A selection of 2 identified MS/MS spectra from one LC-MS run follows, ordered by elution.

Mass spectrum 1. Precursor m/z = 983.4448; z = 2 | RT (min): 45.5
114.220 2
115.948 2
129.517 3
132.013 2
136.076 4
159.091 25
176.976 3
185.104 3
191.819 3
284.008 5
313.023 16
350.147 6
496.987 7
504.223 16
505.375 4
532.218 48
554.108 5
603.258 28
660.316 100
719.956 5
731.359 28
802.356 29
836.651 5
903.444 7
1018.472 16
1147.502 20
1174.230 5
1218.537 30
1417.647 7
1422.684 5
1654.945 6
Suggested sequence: QAYWAQAEDTAAPAEESK [fairly confident]
Modified residues: none
Chemical formula: C85H124N22O32
Precursor error: -0.1 ppm
Bonds covered: 8 of 17
Precursor neutral mass: 1964.875 Da
Assigned peaks:
114.220 2 ?
115.948 2 ?
129.517 3 ?
132.013 2 ?
136.076 4 immonium Y
159.091 25 immonium W
176.976 3 ?
185.104 3 ?
191.819 3 ?
284.008 5 ?
313.023 16 ?
350.147 6 internal YW
496.987 7 ?
504.223 16 ?
505.375 4 ?
532.218 48 b_4-17
554.108 5 ?
603.258 28 b_5-17
660.316 100 y_6
719.956 5 ?
731.359 28 y_7
802.356 29 y_15^2
836.651 5 ?
903.444 7 y_9
1018.472 16 y_10
1147.502 20 y_11
1174.230 5 ?
1218.537 30 y_12
1417.647 7 y_14
1422.684 5 ?
1654.945 6 ?

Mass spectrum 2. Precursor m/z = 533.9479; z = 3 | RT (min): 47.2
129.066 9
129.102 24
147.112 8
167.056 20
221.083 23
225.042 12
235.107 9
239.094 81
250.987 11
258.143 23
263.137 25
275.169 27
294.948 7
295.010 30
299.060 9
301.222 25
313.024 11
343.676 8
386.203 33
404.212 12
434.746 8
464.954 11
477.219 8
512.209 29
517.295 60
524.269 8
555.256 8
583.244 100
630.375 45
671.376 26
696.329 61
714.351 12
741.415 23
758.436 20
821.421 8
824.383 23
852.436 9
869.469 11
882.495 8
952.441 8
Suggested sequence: EEN[+0.9840]RALQQLLEQK [confident]
Modified residues: deamidation on N3
Chemical formula: C67H114N20O25
Precursor error: -2.8 ppm
Bonds covered: 7 of 12
Precursor neutral mass: 1598.822 Da
Assigned peaks:
129.066 9 ?
129.102 24 y_1-18
147.112 8 y_1
167.056 20 ?
221.083 23 ?
225.042 12 ?
235.107 9 ?
239.094 81 ?
250.987 11 ?
258.143 23 y_2-17
263.137 25 ?
275.169 27 y_2
294.948 7 ?
295.010 30 ?
299.060 9 ?
301.222 25 ?
313.024 11 ?
343.676 8 ?
386.203 33 y_3-18
404.212 12 y_3
434.746 8 y_7-18^2
464.954 11 ?
477.219 8 b_8-17^2
512.209 29 b_4-18
517.295 60 y_4
524.269 8 ?
555.256 8 ?
583.244 100 b_5-18
630.375 45 y_5
671.376 26 y_11^2
696.329 61 b_6-18
714.351 12 ?
741.415 23 y_6-17
758.436 20 y_6
821.421 8 ?
824.383 23 b_7-18
852.436 9 ?
869.469 11 y_7-17
882.495 8 ?
952.441 8 b_8-18

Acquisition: Species: Homo sapiens. Protease used: trypsin. The peptide ions were fragmented by HCD.